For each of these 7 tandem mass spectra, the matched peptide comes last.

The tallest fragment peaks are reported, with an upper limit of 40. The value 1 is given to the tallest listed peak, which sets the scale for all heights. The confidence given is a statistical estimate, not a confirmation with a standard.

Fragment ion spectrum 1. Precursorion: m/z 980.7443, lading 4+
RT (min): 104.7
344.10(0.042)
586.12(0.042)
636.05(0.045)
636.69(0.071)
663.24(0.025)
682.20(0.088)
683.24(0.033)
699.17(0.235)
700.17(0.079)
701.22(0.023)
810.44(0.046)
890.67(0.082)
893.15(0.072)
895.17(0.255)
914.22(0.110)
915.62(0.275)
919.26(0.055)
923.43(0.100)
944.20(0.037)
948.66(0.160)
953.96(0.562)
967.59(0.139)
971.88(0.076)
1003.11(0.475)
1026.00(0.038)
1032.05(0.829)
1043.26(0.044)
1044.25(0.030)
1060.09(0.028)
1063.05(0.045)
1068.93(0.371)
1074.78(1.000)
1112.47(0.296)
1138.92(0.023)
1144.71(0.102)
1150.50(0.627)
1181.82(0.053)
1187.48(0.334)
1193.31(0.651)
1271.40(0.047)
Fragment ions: 893.15 [y16^2]; 915.62 [y23^3]; 953.96 [y24^3]; 1003.11 [y25^3]; 1032.05 [y26^3]; 1074.78 [y27^3]; 1112.47 [y28^3]; 1150.50 [y29^3]; 1193.31 [y30^3]; 344.10 [b3]; 586.12 [b5]; 699.17 [b6]; 914.22 [b8]; 1068.93 [b17^2]; 682.20 [b6-NH3]; 683.24 [b6-NH3 isotope]; 700.17 [b6 isotope]
Putative IDs:
- (+42.01)-STIQNLQSFDPFADATK(+229.16)GDDLLPAGTEDYIHIR - high, 90%
Chemical formula: C171[13C]4H268N43[15N]O58
Intensity explained: 76%
Measured neutral mass: 3918.948 Da

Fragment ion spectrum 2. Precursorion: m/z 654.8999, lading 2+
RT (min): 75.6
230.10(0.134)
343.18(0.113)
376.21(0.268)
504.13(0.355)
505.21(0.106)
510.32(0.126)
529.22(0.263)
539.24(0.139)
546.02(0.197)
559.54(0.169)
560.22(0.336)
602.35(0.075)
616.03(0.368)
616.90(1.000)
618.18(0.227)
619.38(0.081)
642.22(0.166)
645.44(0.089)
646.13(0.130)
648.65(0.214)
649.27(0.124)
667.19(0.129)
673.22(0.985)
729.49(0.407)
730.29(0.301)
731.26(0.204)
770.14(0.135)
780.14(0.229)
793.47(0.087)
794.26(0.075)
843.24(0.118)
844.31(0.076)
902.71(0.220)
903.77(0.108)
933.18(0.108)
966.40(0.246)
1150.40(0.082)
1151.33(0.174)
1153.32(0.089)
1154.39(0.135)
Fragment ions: 376.21 [y1]; 539.24 [y2]; 667.19 [y3]; 780.14 [y4]; 966.40 [y6]; 343.18 [b1]; 529.22 [b3]; 642.22 [b4]; 770.14 [b5]; 933.18 [b6]; 649.27 [y3-H2O]
Putative IDs:
- (+229.16)-LGEIQYK(+229.16) - very high, 99%
Chemical formula: C55[13C]8H103N11[15N]2O16
Intensity explained: 22%
Measured neutral mass: 1307.785 Da

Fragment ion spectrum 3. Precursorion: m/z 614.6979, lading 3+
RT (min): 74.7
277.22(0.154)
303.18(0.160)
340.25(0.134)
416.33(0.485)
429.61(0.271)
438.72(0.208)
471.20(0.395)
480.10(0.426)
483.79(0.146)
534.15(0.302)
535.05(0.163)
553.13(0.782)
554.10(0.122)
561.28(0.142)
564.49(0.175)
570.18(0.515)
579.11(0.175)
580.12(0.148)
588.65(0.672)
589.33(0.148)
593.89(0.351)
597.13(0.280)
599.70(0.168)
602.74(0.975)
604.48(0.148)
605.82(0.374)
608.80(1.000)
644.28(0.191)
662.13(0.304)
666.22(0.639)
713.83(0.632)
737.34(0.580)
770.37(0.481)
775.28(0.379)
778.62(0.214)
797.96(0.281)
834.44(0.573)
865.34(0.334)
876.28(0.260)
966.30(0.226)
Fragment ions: 303.18 [y2]; 416.33 [y3]; 553.13 [y4]; 277.22 [y4^2]; 666.22 [y5]; 737.34 [y6]; 865.34 [y7]; 966.30 [y8]; 483.79 [y8^2]; 534.15 [y9^2]; 561.28 [b3]; 662.13 [b4]; 775.28 [b5]; 876.28 [b6]; 438.72 [b6^2]; 588.65 [b9^2]; 713.83 [b11^2]; 770.37 [b12^2]; 834.44 [b13^2]; 644.28 [b4-H2O]; 480.10 [b7-H2O^2]; 608.80 [precursor-H2O^3]; 554.10 [y4 isotope]
Putative IDs:
- (+229.16)-FALTLTTQALHIQR - very high, 99%
Chemical formula: C81[13C]4H141N22[15N]O22
Intensity explained: 65%
Measured neutral mass: 1841.072 Da

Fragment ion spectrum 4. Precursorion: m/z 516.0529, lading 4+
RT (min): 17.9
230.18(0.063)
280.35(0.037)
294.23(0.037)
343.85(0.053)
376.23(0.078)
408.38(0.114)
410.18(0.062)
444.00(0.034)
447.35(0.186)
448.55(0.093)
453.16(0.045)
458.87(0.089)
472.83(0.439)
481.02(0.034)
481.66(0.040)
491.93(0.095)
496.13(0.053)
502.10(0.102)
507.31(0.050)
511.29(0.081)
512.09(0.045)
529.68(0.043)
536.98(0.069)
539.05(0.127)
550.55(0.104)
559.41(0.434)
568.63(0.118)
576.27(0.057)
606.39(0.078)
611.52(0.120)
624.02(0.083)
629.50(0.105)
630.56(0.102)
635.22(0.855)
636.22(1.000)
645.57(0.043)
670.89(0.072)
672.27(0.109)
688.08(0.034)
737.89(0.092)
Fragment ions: 376.23 [y1]; 447.35 [y2]; 576.27 [y3]; 624.02 [y8^2]; 737.89 [y10^2]; 294.23 [b1^2]; 472.83 [b4^2]; 536.98 [b5^2]; 539.05 [b9^3]; 550.55 [y7-H2O^2]; 408.38 [b3^2 or y5-H2O^2]; 559.41 [y7^2 or a1]
Putative IDs:
- (+229.16)-K(+229.16)VEEQREQEAK(+229.16) - very high, 99%
Chemical formula: C80[13C]12H156N21[15N]3O28
Intensity explained: 33%
Measured neutral mass: 2060.182 Da

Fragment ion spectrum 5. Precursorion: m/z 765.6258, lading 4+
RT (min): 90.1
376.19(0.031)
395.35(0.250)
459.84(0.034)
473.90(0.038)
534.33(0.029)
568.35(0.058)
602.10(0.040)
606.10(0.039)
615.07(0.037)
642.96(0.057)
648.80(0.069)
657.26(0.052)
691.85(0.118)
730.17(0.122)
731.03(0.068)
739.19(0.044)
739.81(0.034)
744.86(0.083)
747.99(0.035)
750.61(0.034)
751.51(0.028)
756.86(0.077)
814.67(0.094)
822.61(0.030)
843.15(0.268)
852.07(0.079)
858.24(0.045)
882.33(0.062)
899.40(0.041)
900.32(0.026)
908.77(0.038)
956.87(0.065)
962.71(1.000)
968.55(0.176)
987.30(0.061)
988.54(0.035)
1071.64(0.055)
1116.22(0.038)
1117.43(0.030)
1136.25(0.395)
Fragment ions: 395.35 [y6^2]; 691.85 [y17^3]; 730.17 [b3]; 858.24 [b4]; 987.30 [b5]; 1116.22 [b6]; 1071.64 [b15^2]; 1136.25 [b16^2]; 962.71 [b21^3]; 731.03 [b3 isotope]
Putative IDs:
- (+229.16)-WWQQEEQLGPEESREEVRFPDR - very high, 99%
Chemical formula: C132[13C]4H200N37[15N]O43
Intensity explained: 55%
Measured neutral mass: 3058.474 Da

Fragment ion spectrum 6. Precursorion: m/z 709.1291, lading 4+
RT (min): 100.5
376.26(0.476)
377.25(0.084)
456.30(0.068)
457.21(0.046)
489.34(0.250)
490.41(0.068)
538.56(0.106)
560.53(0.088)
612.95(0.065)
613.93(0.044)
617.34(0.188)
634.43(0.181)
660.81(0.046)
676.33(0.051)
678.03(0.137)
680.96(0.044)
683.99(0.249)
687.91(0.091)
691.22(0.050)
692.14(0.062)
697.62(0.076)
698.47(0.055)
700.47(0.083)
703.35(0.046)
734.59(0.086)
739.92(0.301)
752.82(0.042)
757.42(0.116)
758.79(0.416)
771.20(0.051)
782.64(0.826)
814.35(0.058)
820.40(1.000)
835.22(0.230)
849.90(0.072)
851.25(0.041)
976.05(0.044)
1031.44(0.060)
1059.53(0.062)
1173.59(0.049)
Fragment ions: 376.26 [y1]; 489.34 [y2]; 560.53 [y3]; 617.34 [y4]; 660.81 [y11^2]; 734.59 [y12^2]; 634.43 [b9^2]; 683.99 [b10^2]; 757.42 [b11^2]; 814.35 [b12^2]; 1059.53 [b17^2]; 377.25 [y1 isotope]; 490.41 [y2 isotope]
Putative IDs:
- (+229.16)-IYASQTDQMVFNAYQAGVGALK(+229.16) - high, 90%
Chemical formula: C122[13C]8H203N29[15N]2O37S
Intensity explained: 32%
Measured neutral mass: 2832.487 Da

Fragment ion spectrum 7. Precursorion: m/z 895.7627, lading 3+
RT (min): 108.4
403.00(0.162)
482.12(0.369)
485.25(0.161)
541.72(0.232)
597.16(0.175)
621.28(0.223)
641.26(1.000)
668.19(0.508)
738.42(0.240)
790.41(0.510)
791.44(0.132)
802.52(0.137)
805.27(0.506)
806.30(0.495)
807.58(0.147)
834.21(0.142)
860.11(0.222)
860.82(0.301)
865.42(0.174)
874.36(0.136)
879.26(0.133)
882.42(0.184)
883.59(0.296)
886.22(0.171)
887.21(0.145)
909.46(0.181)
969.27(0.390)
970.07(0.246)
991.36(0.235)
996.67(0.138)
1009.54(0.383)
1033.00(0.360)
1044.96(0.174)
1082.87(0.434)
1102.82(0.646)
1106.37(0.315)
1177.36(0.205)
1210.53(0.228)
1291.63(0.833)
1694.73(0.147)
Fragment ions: 482.12 [y3]; 597.16 [y4]; 668.19 [y5]; 805.27 [y6]; 403.00 [y6^2]; 991.36 [y7]; 1106.37 [y8]; 1177.36 [y9]; 1291.63 [y10]; 738.42 [y12^2]; 802.52 [y13^2]; 1033.00 [y17^2]; 621.28 [b3]; 969.27 [b6]; 485.25 [b6^2]; 541.72 [b7^2]; 1210.53 [b8]; 641.26 [b9^2]; 790.41 [b12^2]; 1694.73 [b13]; 1009.54 [b15^2]; 1044.96 [b16^2]; 1102.82 [b17^2]
Putative IDs:
- (+229.16)-IYDGQYLQALNADWHADC(+57.02)FR - very high, 99%
Chemical formula: C118[13C]4H174N31[15N]O35S
Intensity explained: 69%
Measured neutral mass: 2684.266 Da

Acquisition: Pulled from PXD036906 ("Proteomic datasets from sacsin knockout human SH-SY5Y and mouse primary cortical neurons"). Sample organism: Mus musculus. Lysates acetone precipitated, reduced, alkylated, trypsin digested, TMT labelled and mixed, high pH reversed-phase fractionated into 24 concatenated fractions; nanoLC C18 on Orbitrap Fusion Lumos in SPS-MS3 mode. The peptides come from proteins digested with trypsin. Fragmentation used: CID. Low-resolution MS/MS; allow 0.5 m/z on fragment masses.